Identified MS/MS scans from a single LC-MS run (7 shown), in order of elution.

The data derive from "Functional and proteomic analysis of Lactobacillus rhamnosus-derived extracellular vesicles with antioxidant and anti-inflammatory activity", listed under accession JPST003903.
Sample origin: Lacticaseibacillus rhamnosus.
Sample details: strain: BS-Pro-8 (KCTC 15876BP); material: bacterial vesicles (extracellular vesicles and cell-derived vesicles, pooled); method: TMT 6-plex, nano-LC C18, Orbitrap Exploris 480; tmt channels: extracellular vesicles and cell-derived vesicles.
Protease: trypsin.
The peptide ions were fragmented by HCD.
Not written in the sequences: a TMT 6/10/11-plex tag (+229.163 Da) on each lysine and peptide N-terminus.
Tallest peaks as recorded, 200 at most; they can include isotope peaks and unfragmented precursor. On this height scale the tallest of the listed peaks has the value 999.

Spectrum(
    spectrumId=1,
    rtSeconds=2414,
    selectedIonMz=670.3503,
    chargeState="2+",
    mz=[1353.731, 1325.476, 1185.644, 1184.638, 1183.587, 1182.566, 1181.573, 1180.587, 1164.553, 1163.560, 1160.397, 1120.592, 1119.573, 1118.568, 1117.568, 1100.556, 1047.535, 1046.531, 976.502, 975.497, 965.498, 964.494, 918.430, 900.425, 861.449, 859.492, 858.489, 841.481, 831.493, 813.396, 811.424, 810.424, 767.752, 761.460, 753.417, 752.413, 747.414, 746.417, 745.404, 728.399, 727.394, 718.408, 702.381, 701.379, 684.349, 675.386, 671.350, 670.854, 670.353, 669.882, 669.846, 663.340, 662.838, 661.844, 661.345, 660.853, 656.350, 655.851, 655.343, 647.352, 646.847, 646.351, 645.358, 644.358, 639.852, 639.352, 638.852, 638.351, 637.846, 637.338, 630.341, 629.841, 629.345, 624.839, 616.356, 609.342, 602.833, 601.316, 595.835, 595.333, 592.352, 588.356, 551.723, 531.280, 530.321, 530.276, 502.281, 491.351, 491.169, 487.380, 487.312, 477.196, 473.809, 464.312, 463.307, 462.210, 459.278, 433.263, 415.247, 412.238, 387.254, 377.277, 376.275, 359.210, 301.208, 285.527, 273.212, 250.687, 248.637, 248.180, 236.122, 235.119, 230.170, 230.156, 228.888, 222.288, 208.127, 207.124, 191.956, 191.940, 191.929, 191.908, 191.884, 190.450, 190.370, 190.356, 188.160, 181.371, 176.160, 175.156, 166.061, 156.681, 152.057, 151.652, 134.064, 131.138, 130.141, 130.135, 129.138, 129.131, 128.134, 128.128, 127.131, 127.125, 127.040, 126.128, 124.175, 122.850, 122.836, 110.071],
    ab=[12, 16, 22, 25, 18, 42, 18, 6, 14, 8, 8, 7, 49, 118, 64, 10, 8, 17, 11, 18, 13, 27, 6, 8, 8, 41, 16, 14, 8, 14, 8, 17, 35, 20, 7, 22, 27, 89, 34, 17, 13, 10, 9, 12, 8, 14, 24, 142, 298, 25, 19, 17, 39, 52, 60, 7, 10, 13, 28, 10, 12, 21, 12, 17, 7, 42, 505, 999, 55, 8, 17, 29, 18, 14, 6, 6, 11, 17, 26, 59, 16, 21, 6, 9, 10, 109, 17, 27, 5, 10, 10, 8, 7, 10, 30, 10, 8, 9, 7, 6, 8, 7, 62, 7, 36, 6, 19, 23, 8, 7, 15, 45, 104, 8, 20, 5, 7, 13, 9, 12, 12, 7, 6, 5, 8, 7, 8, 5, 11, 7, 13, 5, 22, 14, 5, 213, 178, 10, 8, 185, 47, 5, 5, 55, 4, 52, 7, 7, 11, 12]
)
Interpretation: ANDAM(ox)ESK
Confidence in the match: fairly high, 90%
Share of listed intensity explained: 65%; Residues whose order the peaks leave open: none
Peak annotations: reporter at 126.13; reporter at 127.13; reporter at 127.13; reporter at 128.13; reporter at 128.13; reporter at 129.13; reporter at 129.14; reporter at 130.14; reporter at 130.14; reporter at 131.14; intact tag at 230.17; a(1) at 273.21; b(1) at 301.21; y(1) at 376.28; y(1)+i at 377.28; a(2) at 387.25; b(2) at 415.25; y(2) at 463.31; y(2)+i at 464.31; a(3) at 502.28; b(3) at 530.28; b(3)+i at 531.28; y(3) at 592.35; b(4) at 601.32; prec-64^2 at 638.35; prec-64^2+i at 638.85; prec-64^2+2i at 639.35; prec-64^2+3i at 639.85; prec-18^2 at 661.35; prec-18^2+i at 661.84; prec^2 at 670.35; prec^2+i at 670.85; prec^2+2i at 671.35; y(4)-64 at 675.39; b(5)-64 at 684.35; y(5) at 810.42; y(5)+i at 811.42; b(6)-64 at 813.40; y(6)-64 at 861.45; b(7)-64 at 900.43; y(7)-64 at 975.50; y(7)-64+i at 976.50

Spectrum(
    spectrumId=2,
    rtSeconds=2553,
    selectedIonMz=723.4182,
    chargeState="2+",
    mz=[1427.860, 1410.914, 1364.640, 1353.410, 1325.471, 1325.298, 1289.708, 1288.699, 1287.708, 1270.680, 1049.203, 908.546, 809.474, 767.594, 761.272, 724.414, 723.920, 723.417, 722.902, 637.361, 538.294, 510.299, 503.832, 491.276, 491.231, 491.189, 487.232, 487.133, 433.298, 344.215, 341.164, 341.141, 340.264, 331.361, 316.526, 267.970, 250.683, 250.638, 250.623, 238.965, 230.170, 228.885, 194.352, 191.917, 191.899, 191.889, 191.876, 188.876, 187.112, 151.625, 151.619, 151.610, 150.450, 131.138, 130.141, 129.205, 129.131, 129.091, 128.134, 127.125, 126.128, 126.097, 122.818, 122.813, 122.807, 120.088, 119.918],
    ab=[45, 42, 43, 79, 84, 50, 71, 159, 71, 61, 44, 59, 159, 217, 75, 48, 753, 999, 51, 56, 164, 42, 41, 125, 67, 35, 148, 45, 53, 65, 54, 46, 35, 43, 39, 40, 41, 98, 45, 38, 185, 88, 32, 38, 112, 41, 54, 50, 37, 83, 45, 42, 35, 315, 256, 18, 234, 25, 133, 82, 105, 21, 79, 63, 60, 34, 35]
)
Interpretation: NGHVGFATGK
Confidence in the match: fairly high, 90%
Share of listed intensity explained: 54%; Source protein: Small ribosomal subunit protein uS5 (rpsE, A0A2A5L336); Residues whose order the peaks leave open: G2-H3, G5-T8, G9-K10
Peak annotations: reporter at 126.13; reporter at 127.13; reporter at 128.13; reporter at 129.13; reporter at 130.14; reporter at 131.14; intact tag at 230.17; b(1) at 344.22; y(2) at 433.30; a(3) at 510.30; b(3) at 538.29; b(4) at 637.36; prec^2 at 723.42; prec^2+i at 723.92; y(6) at 809.47; y(7) at 908.55

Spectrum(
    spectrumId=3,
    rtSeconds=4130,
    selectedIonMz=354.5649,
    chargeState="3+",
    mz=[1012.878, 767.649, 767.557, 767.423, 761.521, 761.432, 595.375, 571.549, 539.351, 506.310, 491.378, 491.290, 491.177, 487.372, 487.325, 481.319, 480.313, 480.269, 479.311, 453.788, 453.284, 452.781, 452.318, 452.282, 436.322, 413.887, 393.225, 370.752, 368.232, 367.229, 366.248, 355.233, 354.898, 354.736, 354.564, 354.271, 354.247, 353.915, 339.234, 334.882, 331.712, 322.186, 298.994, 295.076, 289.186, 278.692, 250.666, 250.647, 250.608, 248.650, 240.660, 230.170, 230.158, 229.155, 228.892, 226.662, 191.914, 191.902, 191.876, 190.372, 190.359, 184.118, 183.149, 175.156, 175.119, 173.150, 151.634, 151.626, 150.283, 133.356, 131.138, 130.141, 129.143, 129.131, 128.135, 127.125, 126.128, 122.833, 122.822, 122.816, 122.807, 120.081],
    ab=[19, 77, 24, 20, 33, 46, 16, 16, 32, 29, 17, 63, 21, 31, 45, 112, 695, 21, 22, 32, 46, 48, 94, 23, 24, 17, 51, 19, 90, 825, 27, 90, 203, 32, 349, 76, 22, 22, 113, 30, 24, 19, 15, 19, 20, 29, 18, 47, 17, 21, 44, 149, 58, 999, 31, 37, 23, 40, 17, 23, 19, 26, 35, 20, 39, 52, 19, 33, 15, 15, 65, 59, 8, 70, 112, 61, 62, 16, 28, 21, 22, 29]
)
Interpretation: IGRLAFR
Confidence in the match: fairly high, 90%
Share of listed intensity explained: 25%; Residues whose order the peaks leave open: I1-G2
Peak annotations: immonium F at 120.08; reporter at 126.13; reporter at 127.13; reporter at 128.14; reporter at 129.13; reporter at 129.14; reporter at 130.14; reporter at 131.14; y(1) at 175.12; intact tag at 230.17; b(3)^2 at 278.69; y(2) at 322.19; y(5)^2 at 331.71; prec^3 at 354.56; prec^3+i at 354.90; prec^3+2i at 355.23; b(5)^2 at 370.75; y(3) at 393.23; y(4) at 506.31; b(3)-17 at 539.35

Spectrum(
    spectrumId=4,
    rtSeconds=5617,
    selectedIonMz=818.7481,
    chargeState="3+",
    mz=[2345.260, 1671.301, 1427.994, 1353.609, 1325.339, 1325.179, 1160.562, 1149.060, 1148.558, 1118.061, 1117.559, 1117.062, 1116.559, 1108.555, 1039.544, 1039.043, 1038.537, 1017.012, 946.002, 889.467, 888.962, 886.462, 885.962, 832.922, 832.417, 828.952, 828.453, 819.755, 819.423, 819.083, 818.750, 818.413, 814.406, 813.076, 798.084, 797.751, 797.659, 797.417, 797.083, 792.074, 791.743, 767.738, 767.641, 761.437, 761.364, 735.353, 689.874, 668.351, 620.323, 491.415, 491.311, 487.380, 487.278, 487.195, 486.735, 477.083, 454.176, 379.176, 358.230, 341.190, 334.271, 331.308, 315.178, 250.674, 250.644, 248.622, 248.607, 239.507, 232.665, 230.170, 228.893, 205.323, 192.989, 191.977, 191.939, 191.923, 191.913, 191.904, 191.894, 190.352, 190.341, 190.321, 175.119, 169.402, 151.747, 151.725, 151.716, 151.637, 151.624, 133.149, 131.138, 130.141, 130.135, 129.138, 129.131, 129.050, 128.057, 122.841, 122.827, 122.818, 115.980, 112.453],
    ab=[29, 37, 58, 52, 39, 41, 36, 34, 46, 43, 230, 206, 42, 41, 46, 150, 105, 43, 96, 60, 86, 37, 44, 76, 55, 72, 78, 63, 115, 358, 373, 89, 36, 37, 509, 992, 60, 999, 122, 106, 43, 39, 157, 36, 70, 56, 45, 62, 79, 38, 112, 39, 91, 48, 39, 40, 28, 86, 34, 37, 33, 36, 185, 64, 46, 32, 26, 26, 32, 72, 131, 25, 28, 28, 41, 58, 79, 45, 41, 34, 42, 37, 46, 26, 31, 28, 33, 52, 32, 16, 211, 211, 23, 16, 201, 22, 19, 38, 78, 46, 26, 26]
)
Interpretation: QFDDNKEAQELLADGM(ox)R
Confidence in the match: fairly high, 90%
Share of listed intensity explained: 57%; Source protein: UDP-N-acetylmuramoylalanine--D-glutamate ligase (murD, A0AAX0K3Y9); Residues whose order the peaks leave open: F2-D3, N5-E7, A8-E10, L12-D14, G15-M16
Peak annotations: reporter at 129.13; reporter at 129.14; reporter at 130.14; reporter at 130.14; reporter at 131.14; y(1) at 175.12; intact tag at 230.17; y(3)-64 at 315.18; b(1) at 358.23; y(3) at 379.18; b(3) at 620.32; b(7)^2 at 668.35; b(4) at 735.35; prec-64^3 at 797.42; prec-64^3+i at 797.75; prec-64^3+2i at 798.08; prec-17^3 at 813.08; prec^3 at 818.75; prec^3+i at 819.08; prec^3+2i at 819.42; prec^3+3i at 819.76; b(10)^2 at 832.42; b(10)^2+i at 832.92; b(11)^2 at 888.96; b(11)^2+i at 889.47; b(14)^2 at 1038.54; b(14)^2+i at 1039.04; b(14)^2+2i at 1039.54

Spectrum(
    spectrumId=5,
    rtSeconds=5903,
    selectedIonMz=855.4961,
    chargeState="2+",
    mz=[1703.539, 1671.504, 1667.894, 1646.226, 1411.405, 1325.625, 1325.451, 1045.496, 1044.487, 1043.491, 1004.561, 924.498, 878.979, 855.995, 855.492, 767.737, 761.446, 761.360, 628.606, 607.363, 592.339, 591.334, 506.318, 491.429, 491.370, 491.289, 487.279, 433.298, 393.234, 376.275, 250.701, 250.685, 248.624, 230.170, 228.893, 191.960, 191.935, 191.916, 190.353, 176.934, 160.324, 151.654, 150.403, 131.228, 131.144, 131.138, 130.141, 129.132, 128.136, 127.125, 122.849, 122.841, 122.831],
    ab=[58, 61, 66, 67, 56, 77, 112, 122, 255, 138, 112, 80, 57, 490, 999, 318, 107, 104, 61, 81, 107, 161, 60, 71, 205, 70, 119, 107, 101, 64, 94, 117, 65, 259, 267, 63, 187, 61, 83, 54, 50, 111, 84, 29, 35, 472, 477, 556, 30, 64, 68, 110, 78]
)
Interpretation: YLTVSAVQADGK
Confidence in the match: fairly high, 90%
Share of listed intensity explained: 49%; Residues whose order the peaks leave open: S5-D10
Peak annotations: reporter at 127.13; reporter at 128.14; reporter at 129.13; reporter at 130.14; reporter at 131.14; reporter at 131.14; intact tag at 230.17; y(1) at 376.28; b(1) at 393.23; y(2) at 433.30; b(2) at 506.32; b(3) at 607.36; prec^2 at 855.49; prec^2+i at 856.00; y(8) at 1004.56

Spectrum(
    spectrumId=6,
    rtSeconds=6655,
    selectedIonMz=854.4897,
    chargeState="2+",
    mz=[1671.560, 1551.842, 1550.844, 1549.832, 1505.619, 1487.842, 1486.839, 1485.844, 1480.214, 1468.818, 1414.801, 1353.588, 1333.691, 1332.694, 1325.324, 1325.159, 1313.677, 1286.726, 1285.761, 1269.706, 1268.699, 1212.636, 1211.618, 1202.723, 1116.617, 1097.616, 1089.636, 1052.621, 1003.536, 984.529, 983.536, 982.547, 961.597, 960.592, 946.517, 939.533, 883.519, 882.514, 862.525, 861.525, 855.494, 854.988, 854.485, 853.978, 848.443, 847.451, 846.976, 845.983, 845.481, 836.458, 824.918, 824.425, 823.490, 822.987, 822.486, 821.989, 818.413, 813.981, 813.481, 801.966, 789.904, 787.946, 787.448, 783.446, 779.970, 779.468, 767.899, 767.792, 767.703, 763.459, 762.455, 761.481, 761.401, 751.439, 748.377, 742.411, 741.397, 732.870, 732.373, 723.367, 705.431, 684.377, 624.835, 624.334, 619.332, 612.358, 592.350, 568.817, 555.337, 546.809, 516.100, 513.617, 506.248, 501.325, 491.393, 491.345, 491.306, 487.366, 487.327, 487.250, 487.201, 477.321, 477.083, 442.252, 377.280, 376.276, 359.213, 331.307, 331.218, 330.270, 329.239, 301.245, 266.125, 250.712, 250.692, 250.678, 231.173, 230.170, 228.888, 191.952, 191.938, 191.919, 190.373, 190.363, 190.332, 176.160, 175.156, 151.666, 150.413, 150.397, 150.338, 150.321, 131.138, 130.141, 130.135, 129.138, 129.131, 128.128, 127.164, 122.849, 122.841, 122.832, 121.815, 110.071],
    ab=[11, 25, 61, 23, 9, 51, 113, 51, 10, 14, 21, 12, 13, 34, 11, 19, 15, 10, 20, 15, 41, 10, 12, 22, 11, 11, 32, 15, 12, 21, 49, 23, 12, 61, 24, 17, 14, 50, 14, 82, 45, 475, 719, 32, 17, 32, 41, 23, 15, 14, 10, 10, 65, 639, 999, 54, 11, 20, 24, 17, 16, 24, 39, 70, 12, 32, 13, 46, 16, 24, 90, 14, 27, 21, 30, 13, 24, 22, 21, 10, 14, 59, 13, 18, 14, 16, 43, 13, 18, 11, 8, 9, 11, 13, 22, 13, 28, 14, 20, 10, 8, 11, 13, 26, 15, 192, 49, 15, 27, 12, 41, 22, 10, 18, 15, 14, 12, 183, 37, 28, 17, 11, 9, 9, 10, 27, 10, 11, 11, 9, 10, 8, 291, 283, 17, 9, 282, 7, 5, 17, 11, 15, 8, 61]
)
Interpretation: EM(ox)LEVVGLTDK
Confidence in the match: high, 99%
Share of listed intensity explained: 57%; Source protein: Amino acid ABC transporter ATP-binding protein (BWR10_14030, A0A0E3CML2); Residues whose order the peaks leave open: none
Peak annotations: reporter at 128.13; reporter at 129.13; reporter at 129.14; reporter at 130.14; reporter at 130.14; reporter at 131.14; intact tag at 230.17; intact tag+i at 231.17; a(1) at 331.22; b(1) at 359.21; y(1) at 376.28; y(1)+i at 377.28; b(2)-64 at 442.25; y(2) at 491.31; b(2) at 506.25; b(3)-64 at 555.34; y(3) at 592.35; b(3) at 619.33; b(4)-64 at 684.38; y(4) at 705.43; b(4) at 748.38; y(5) at 762.46; y(5)+i at 763.46; b(5)-64 at 783.45; prec-64^2 at 822.49; prec-64^2+i at 822.99; prec-64^2+2i at 823.49; prec-18^2 at 845.48; prec-18^2+i at 845.98; b(5) at 847.45; y(6) at 861.53; y(6)+i at 862.53; b(6)-64 at 882.51; b(6)-64+i at 883.52; b(7)-64 at 939.53; b(6) at 946.52; y(7) at 960.59; y(7)+i at 961.60; b(7) at 1003.54; b(8)-64 at 1052.62; y(8) at 1089.64; b(8) at 1116.62; y(9) at 1202.72; b(10)-64 at 1268.70; b(10)-64+i at 1269.71; y(10)-64 at 1285.76; b(10) at 1332.69; b(10)+i at 1333.69
Probably mixed in: VPADELQHQTDIFTEETK/3 at m/z 853.78, with y(2) at 477.32; b(4) at 612.36; b(5) at 741.40; y(5) at 836.46; b(6) at 854.49; b(7) at 982.55

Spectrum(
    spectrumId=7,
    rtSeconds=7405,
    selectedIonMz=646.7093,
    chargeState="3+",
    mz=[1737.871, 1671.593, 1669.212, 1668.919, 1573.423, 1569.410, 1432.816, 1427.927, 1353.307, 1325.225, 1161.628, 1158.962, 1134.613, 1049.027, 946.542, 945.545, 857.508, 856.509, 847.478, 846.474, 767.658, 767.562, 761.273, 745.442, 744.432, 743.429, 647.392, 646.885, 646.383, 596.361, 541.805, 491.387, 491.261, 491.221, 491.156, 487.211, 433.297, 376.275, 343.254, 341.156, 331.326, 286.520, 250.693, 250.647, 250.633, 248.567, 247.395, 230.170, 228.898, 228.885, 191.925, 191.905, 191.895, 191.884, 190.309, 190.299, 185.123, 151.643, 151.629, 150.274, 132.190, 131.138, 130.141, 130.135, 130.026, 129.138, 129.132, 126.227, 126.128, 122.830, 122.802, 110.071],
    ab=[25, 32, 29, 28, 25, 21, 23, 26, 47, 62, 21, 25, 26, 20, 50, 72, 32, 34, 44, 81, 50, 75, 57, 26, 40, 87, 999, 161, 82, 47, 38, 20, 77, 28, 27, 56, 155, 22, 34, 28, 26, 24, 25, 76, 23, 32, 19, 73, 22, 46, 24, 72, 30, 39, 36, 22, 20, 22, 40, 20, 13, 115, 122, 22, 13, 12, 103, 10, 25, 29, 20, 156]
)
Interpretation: IITSSDVHLFYGK
Confidence in the match: high, 99%
Share of listed intensity explained: 33%; Residues whose order the peaks leave open: I2-D6
Peak annotations: immonium H at 110.07; reporter at 126.13; reporter at 129.13; reporter at 129.14; reporter at 130.14; reporter at 130.14; reporter at 131.14; intact tag at 230.17; b(1) at 343.25; y(1) at 376.28; y(2) at 433.30; b(8)^2 at 541.81; y(3) at 596.36; y(4) at 743.43; y(4)+i at 744.43; y(4)+2i at 745.44; b(6) at 846.47; b(6)+i at 847.48; y(5) at 856.51; y(5)+i at 857.51; b(7) at 945.55; b(7)+i at 946.54